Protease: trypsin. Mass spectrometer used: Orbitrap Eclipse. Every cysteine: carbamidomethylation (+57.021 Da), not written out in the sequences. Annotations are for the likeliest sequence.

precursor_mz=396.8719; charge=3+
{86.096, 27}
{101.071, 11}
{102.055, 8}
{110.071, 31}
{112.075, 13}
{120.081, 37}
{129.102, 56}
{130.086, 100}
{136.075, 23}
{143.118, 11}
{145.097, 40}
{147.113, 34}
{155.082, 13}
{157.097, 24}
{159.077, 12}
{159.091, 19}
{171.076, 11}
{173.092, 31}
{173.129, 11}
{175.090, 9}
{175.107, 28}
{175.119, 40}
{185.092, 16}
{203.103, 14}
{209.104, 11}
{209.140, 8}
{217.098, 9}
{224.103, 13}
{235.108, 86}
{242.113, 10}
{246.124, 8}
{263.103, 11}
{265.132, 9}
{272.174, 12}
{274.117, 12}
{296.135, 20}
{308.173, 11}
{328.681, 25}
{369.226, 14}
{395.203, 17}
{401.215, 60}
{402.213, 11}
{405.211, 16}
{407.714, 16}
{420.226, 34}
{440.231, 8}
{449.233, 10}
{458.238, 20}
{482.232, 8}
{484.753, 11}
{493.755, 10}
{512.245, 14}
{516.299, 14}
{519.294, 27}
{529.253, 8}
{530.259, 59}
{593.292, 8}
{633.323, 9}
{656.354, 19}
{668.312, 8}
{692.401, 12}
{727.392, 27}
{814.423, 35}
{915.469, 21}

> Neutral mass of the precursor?
1187.594 Da; that is (m/z − 1.00728) times 3.

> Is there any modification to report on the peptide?
No modifications to list.

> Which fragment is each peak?
147.113 is y1 +K; 420.226 is y3 +SW; 519.294 is y4 +V; 656.354 is y5 +H; 328.681 is y5^2; 727.392 is y6 +A; 814.423 is y7 +S; 407.714 is y7^2; 915.469 is y8 +T; 458.238 is y8^2; 493.755 is y9^2 +A; 203.103 is b2 +TT; 129.102 is y1-H2O; 130.086 is y1-NH3; 402.213 is y3-H2O; 449.233 is y8-H2O^2; 484.753 is y9-H2O^2; 185.092 is b2-H2O; 175.107 is a2; 296.135 is int(SAH); 308.173 is int(AHV); 395.203 is int(SAHV); 110.071 is imm. H; 159.091 is imm. W

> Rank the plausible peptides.
TTATSAHVSWK 0.99